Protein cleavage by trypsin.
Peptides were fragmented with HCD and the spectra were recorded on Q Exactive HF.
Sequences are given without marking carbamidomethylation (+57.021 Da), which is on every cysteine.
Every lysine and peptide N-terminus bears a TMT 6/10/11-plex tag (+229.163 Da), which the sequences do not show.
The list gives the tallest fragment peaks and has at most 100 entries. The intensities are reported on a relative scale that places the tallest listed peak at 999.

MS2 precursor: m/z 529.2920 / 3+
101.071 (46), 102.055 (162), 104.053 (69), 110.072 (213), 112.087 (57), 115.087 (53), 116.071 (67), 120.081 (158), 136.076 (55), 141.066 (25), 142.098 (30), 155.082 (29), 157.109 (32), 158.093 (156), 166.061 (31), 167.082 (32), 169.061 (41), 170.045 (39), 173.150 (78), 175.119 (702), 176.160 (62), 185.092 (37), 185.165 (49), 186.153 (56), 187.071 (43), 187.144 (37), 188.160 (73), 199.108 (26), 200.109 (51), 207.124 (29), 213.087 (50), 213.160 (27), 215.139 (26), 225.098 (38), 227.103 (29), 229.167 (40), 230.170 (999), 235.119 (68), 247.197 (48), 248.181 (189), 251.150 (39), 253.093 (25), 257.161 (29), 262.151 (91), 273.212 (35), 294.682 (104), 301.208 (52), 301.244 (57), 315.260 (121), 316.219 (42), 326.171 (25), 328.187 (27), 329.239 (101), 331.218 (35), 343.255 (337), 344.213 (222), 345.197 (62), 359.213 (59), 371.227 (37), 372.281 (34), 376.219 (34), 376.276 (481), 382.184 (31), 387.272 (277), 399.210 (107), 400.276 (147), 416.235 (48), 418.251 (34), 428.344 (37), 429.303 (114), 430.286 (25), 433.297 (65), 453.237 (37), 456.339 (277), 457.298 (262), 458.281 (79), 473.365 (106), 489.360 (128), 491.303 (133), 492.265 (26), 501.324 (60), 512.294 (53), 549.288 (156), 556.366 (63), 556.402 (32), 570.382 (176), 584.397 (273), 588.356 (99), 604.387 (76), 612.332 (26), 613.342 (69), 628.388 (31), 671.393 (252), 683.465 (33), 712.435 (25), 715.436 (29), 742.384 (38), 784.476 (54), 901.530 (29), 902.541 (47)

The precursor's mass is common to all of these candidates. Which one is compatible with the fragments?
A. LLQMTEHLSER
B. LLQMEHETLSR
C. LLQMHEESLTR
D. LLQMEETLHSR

(D)

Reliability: 0.99
Assignments: 175.119 is y1+; 262.151 is y2+; 399.210 is y3+; 200.109 is y3++; 512.294 is y4+; 613.342 is y5+; 742.384 is y6+; 343.255 is b1+; 456.339 is b2+; 584.397 is b3+; 715.436 is b4+; 157.109 is y1-H2O+; 158.093 is y1-NH3+; 382.184 is y3-NH3+; 315.260 is a1+; 428.344 is a2+; 556.402 is a3+; 101.071 is imm Q; 102.055 is imm E; 104.053 is imm M; 110.072 is imm H; 112.087 is imm R-NH3; 230.170 is cleaved tag